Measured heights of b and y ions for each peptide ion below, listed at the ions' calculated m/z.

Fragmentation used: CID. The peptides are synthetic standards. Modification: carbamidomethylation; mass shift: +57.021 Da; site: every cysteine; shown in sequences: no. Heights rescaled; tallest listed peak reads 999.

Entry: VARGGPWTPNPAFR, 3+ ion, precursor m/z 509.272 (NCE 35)
351.190:999 (y6^2+)
362.698:30 (b7^2+)
401.714:80 (y7^2+)
413.222:290 (b8^2+)
461.748:20 (b9^2+)
490.277:140 (y4)
494.754:50 (y8^2+)
518.770:30 (b10^2+)
604.320:20 (y5)
676.349:10 (b13^2+)
701.373:340 (y6)
724.389:30 (b7)
802.421:20 (y7)
825.437:390 (b8)

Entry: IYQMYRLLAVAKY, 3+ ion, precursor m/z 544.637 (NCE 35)
182.081:160 (y1)
276.163:10 (y5^2+)
277.155:80 (b2)
310.176:30 (y2)
332.705:10 (y6^2+)
381.213:70 (y3)
389.247:20 (y7^2+)
405.213:70 (b3)
428.213:100 (b6^2+)
467.298:140 (y8^2+)
480.282:110 (y4)
484.755:120 (b7^2+)
536.254:110 (b4)
551.319:170 (y5)
576.815:50 (b9^2+)
614.350:170 (y10^2+)
626.350:50 (b10^2+)
661.868:30 (b11^2+)
664.403:50 (y6)
678.379:999 (y11^2+)
699.317:40 (b5)
725.916:250 (b12^2+)
759.911:240 (y12^2+)
777.487:50 (y7)
855.418:20 (b6)
968.502:50 (b7)
1251.692:10 (b10)

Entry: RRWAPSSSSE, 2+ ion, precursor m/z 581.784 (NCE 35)
235.092:276 (y2)
313.210:310 (b2)
322.124:69 (y3)
334.193:138 (b5^2+)
377.709:241 (b6^2+)
409.157:103 (y4)
421.225:103 (b7^2+)
464.741:482 (b8^2+)
496.189:69 (y5)
499.289:723 (b3)
503.733:69 (y9^2+)
508.257:999 (b9^2+)
570.326:379 (b4)
593.241:896 (y6)
664.278:413 (y7)
841.443:69 (b7)
850.358:138 (y8)
928.475:34 (b8)
1006.459:241 (y9)